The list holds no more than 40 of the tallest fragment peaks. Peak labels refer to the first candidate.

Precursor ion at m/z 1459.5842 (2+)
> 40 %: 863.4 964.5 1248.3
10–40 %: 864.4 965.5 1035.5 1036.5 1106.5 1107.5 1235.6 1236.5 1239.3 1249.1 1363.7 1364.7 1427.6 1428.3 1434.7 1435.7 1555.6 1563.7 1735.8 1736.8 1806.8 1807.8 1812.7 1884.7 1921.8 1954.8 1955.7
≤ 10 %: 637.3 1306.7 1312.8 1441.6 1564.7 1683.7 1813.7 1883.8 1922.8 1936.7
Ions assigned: y5 = 637.3; y7 = 863.4; y8 = 964.5; y9 = 1035.5; y10 = 1106.5; y11 = 1235.6; y12 = 1306.7; y13 = 1363.7; y14 = 1434.7; y15 = 1563.7; y17 = 1735.8; y18 = 1806.8; y19 = 1921.8; y24^2 = 1248.3; y25^2 = 1312.8; b14 = 1555.6; b16 = 1683.7; b17 = 1812.7; b18 = 1883.8; b19 = 1954.8; b19-H2O = 1936.7; y7 iso1 = 864.4; y8 iso1 = 965.5; y9 iso1 = 1036.5; y10 iso1 = 1107.5; y11 iso1 = 1236.5; y13 iso1 = 1364.7; y14 iso1 = 1435.7; y15 iso1 = 1564.7; y17 iso1 = 1736.8; y18 iso1 = 1807.8; b17 iso1 = 1813.7; b18 iso1 = 1884.7; y19 iso1 = 1922.8; b19 iso1 = 1955.7
Top hit: M[Oxidation]FEPMETDDAGDEAGAEAATPETMTER
Confidence: medium
Next best: MFEPM[Oxidation]ETDDAGDEAGAEAATPETMTER, very low
Positional isomers that this scan does not fully resolve.

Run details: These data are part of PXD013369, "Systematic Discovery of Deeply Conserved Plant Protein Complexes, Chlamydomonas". This one is from Chlamydomonas reinhardtii. Recorded for this sample: run type: fraction series; material: whole cells; fraction: 50. Proteins were subjected to digestion with trypsin. The experiment used CID for fragmentation. MS2 resolution: low (0.5 m/z tolerance).